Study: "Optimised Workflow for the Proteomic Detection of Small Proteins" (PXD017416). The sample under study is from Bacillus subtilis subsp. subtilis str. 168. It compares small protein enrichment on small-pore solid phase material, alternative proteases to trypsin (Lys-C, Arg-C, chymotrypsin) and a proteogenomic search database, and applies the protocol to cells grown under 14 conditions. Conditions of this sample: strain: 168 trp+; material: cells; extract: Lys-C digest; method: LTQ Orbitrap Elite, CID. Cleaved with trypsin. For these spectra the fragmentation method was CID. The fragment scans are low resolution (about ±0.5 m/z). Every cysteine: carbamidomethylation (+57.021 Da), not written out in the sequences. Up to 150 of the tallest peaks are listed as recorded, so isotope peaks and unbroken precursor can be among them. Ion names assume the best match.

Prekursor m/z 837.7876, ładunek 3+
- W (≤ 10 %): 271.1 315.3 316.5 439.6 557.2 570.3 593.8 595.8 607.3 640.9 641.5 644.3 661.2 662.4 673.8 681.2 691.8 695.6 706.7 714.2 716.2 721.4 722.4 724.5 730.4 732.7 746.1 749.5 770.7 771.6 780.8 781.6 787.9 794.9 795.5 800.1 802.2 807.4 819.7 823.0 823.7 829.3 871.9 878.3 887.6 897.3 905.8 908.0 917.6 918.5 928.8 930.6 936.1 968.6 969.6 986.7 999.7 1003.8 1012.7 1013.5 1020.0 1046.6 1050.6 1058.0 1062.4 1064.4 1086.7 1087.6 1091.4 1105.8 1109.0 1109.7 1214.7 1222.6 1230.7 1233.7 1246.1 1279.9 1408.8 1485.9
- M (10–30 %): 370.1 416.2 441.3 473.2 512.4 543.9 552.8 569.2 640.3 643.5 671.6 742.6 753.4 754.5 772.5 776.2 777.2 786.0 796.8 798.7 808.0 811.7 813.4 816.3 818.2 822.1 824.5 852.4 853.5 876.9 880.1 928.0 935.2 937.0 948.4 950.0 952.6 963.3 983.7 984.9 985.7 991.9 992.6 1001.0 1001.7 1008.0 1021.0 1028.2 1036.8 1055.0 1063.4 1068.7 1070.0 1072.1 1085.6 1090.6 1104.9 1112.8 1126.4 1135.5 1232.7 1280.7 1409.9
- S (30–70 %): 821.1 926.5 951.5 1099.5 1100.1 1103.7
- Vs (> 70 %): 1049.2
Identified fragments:
315.3  y3
416.2  y4
473.2  y5
643.5  y7
1103.7  y11
1232.7  y12
780.8  y15^2
880.1  y17^2
937.0  y18^2
1001.0  y20^2
271.1  b3
370.1  b4
569.2  b7
640.3  b8
852.4  b10
951.5  b11
1408.8  b15
935.2  b19^2
1020.0  b21^2
1099.5  b23^2
1085.6  y11-H2O
1214.7  y12-H2O
824.5  a10
753.4  b9 or b16^2
644.3  y7 13C
952.6  b11 13C
1104.9  y11 13C
1233.7  y12 13C
Likeliest peptide: [Carbamyl]-GAVVAAGAIVVNDVEPYTVVAGTPAK (strong)
Mass error: +1.2 ppm; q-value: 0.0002; Protein's organism: Bacillus subtilis; Measured neutral mass: 2510.341 Da